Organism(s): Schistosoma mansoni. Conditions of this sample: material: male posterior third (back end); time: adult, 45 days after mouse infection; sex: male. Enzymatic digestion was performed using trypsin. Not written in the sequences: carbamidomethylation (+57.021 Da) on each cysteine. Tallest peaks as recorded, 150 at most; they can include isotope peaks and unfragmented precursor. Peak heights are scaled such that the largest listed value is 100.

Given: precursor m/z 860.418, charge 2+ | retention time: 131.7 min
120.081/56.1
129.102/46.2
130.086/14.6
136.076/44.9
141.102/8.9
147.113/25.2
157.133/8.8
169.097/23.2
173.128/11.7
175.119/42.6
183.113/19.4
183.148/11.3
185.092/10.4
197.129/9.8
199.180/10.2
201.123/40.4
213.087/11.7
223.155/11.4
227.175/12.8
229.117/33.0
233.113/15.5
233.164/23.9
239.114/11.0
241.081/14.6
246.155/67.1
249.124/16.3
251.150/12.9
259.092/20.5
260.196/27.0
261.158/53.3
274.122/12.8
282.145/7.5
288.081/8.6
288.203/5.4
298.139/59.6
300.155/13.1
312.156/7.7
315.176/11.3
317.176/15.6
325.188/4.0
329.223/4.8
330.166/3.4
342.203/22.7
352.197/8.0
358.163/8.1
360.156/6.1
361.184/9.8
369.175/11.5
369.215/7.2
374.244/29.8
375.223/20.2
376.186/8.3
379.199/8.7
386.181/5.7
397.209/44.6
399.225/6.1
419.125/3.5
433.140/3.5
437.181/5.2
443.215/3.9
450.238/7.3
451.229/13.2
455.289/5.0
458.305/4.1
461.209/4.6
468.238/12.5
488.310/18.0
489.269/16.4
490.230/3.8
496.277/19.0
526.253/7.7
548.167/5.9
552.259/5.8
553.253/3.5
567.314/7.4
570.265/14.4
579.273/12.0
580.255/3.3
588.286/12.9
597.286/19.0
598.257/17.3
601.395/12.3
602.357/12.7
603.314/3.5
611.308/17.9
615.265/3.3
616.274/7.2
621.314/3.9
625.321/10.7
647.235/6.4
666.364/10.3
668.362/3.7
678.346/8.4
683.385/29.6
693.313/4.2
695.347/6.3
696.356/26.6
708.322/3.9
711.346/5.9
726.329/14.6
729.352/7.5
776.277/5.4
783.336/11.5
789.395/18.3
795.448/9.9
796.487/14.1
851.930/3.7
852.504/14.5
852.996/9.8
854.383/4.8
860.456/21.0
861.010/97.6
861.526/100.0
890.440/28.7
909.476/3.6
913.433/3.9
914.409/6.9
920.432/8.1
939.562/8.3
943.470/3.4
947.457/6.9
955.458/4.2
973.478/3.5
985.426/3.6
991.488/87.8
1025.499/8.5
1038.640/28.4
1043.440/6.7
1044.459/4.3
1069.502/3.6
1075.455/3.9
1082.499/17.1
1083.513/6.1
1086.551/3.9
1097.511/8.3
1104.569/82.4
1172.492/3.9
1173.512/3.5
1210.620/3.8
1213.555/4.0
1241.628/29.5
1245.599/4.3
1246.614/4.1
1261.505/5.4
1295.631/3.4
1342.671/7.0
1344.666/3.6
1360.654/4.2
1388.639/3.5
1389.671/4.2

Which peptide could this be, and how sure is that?
- ETFTHLTTWLEDAR, confident, 99%

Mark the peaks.
  175.119 y_1 +R
  246.155 y_2 +A
  361.184 y_3 +D
  490.230 y_4 +E
  603.314 y_5 +L
  789.395 y_6 +W
  890.440 y_7 +T
  991.488 y_8 +T
  1104.569 y_9 +L
  1241.628 y_10 +H
  621.314 y_10++
  1342.671 y_11 +T
  616.274 b_5
  729.352 b_6 +L
  973.478 y_8-H2O
  1086.551 y_9-H2O
  213.087 b_2-H2O
  360.156 b_3-H2O
  461.209 b_4-H2O
  598.257 b_5-H2O
  711.346 b_6-H2O
  913.433 b_8-H2O
  352.197 internal THL
  358.163 internal LED
  386.181 internal FTH
  120.081 imm F

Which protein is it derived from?
Putative rab-2,4,14 (G4VRU0), residues 92 to 105.

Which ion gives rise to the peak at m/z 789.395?
The signal at m/z 789.395 is annotated y_6: the last 6 residues (WLEDAR), charge 1+.